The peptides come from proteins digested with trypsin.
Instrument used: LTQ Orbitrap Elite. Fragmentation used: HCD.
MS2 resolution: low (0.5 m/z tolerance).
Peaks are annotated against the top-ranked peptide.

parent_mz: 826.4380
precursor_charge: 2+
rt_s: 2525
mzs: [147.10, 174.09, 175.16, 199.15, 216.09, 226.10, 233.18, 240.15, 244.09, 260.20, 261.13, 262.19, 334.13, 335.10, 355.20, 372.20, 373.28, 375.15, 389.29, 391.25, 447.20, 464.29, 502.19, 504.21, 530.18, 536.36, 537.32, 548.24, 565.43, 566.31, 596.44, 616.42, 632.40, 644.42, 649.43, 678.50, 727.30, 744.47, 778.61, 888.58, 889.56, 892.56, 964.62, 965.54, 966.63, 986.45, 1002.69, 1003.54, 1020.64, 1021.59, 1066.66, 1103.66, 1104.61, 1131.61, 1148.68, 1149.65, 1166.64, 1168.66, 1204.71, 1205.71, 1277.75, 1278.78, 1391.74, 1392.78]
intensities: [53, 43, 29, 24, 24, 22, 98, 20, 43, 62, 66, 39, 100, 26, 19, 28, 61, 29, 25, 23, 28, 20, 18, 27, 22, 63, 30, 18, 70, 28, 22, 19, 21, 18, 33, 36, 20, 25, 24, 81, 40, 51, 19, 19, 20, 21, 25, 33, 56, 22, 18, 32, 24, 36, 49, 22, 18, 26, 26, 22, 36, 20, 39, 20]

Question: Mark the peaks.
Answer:
y1: 147.10
a2: 233.18
y2: 260.20
b2: 261.13
y3-18: 355.20
y3: 373.28
b3: 375.15
b4: 504.21
y4: 536.36
y4 13C: 537.32
b5 or y5-17: 632.40
y5: 649.43
y6: 778.61
y7: 892.56
b8-17: 986.45
b8: 1003.54
y8: 1020.64
y8 13C: 1021.59
y9: 1148.68
y9 13C: 1149.65
y10: 1277.75
y10 13C: 1278.78
y11: 1391.74

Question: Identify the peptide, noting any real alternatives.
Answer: IFNEQQNEIYILK - near certain, 99%